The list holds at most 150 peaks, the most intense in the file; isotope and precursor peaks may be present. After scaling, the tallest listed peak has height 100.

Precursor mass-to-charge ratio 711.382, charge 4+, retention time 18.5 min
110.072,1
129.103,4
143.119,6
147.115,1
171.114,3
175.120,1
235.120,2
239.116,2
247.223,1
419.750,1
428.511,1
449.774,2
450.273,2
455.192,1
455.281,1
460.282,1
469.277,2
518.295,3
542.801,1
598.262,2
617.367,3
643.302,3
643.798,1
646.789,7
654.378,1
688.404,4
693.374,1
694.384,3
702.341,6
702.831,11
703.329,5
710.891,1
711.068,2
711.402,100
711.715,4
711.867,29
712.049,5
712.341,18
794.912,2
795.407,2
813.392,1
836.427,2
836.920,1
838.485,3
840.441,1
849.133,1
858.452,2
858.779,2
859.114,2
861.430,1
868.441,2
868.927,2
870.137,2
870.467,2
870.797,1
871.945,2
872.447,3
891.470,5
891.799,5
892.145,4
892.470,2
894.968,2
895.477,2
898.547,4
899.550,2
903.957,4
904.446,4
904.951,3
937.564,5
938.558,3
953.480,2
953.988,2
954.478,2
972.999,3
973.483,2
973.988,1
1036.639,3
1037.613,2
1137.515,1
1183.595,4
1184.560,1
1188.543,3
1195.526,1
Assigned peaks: 147.115 y1+ +K; 518.295 y5+; 617.367 y6+ +V; 688.404 y7+ +A; 898.547 y9+ +PL; 449.774 y9++; 794.912 y15++; 868.441 y16++ +M[Oxidation]; 903.957 y17++ +A; 953.480 y18++ +V; 858.452 y24+++; 891.470 y25+++ +V; 171.114 b2+ +GI; 838.485 b8+; 419.750 b8++; 937.564 b9+ +V; 469.277 b9++; 1036.639 b10+ +V; 972.999 b18++; 129.103 y1-H2O+; 836.427 y16-CH4SO++; 871.945 y17-CH4SO++; 460.282 b9-H2O++; 143.119 a2+; 450.273 y9++ iso1; 795.407 y15++ iso1; 858.779 y24+++ iso1; 859.114 y24+++ iso2; 872.447 y17-CH4SO++ iso1; 891.799 y25+++ iso1; 899.550 y9+ iso1; 953.988 y18++ iso1
Ranked matches: {"GIVVREPSVVAM[Oxidation]DM[Oxidation]DNKAPLAVGDKAK": 0.90}
Calculated mass: 2841.4729 Da; Share of listed intensity explained: 25%; Bond coverage: 12 of 26; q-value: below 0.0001; Organism: Acididesulfobacillus acetoxydans; Precursor neutral mass: 2841.499 Da; Residues whose order the peaks leave open: G1-I2, V4-S8, D13-A18, P19-L20, G23-A26

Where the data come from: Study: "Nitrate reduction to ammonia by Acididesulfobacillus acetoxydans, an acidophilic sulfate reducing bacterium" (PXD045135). Species sampled: Acididesulfobacillus acetoxydans. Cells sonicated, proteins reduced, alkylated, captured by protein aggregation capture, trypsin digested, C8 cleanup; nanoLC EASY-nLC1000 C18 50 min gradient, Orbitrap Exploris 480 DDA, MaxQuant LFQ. The sample: strain: DSM 29876; material: cells; medium: anoxic basal medium with glycerol and yeast extract; time: mid-exponential phase; treatment: nitrate as electron acceptor (20 mM nitrate). Digestion: trypsin. How were the spectra acquired? On Orbitrap Exploris 480, using HCD.